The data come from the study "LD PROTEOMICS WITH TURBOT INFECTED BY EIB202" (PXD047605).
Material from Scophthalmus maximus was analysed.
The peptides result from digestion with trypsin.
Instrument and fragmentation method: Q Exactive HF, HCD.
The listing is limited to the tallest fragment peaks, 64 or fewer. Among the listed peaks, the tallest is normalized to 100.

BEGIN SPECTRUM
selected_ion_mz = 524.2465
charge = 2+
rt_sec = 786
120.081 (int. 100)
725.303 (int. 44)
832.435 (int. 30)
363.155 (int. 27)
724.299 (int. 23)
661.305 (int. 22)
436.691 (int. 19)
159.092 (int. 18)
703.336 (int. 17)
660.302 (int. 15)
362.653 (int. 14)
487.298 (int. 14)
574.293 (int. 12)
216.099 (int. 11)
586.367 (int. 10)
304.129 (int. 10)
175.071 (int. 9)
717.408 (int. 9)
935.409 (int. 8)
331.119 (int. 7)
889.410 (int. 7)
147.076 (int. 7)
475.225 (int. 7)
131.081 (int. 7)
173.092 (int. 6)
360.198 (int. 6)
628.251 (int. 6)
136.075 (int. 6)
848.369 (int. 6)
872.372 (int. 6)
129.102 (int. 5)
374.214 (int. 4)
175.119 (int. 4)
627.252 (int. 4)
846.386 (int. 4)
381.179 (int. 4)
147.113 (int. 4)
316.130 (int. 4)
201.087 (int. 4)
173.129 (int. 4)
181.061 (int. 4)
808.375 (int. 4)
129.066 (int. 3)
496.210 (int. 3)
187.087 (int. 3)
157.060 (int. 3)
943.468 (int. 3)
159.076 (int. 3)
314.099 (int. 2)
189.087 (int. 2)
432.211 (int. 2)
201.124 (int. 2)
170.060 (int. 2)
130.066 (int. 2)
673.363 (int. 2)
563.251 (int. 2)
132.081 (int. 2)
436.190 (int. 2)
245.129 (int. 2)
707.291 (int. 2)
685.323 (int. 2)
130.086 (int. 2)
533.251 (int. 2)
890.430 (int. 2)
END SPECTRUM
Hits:
1) SAWEVDQGR, probability 99%
Precursor mass error: +0.3 ppm; Cleavages seen: 6 of 8; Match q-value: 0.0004
Peak assignments: 175.119 -> y1 | 360.198 -> y3 | 475.225 -> y4 | 574.293 -> y5 | 703.336 -> y6 | 889.410 -> y7 | 159.076 -> b2 | 685.323 -> y6-H2O | 131.081 -> a2 | 159.092 -> immonium W
Looks chimeric with: SQDMVIQAR/2 at m/z 524.27, with 216.099 -> b2 | 374.214 -> y3 | 487.298 -> y4 | 586.367 -> y5 | 717.408 -> y6 | 832.435 -> y7